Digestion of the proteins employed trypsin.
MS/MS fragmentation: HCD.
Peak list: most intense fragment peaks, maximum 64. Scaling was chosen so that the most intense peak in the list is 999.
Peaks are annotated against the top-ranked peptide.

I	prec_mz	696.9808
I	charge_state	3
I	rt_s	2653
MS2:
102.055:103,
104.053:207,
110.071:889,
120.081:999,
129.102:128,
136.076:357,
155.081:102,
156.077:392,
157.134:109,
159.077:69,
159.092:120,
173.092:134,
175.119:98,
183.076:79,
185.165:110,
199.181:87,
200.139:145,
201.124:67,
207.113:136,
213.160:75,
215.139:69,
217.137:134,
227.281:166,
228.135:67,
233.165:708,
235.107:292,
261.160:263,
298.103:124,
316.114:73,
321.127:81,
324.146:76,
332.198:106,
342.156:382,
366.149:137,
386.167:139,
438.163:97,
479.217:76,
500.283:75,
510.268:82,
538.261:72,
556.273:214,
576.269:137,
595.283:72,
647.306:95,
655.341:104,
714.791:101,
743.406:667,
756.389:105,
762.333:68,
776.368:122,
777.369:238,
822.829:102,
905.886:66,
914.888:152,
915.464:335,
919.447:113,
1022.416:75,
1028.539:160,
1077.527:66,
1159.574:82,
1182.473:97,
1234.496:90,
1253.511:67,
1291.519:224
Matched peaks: {"imm E": 102.06, "imm M": 104.05, "imm H": 110.07, "imm F": 120.08, "int GP": 155.08, "imm W": 159.09, "int IT": 215.14, "a2": 233.17, "b2": 261.16, "int EDA-H2O": 298.10, "int EDA": 316.11, "y2-H2O": 324.15, "b3": 332.20, "y2": 342.16, "y3": 479.22, "y4": 576.27, "y5": 647.31, "y12++": 714.79, "y6": 762.33, "y14++": 822.83, "y16-H2O++": 905.89, "y16++": 914.89, "y8": 1022.42, "y10": 1234.50, "y11": 1291.52}
Plausible peptides:
1. LFAITDHGPDMEDAPHHW | secure, 99%
PTMs: none | Molecular formula: C94H129N25O28S | Calculated mass: 2087.9160 Da | Precursor error: +2.2 ppm | Order not fixed by the main ion series: L1-F2, T5-D6, P9-D10, M11-E12, H17-W18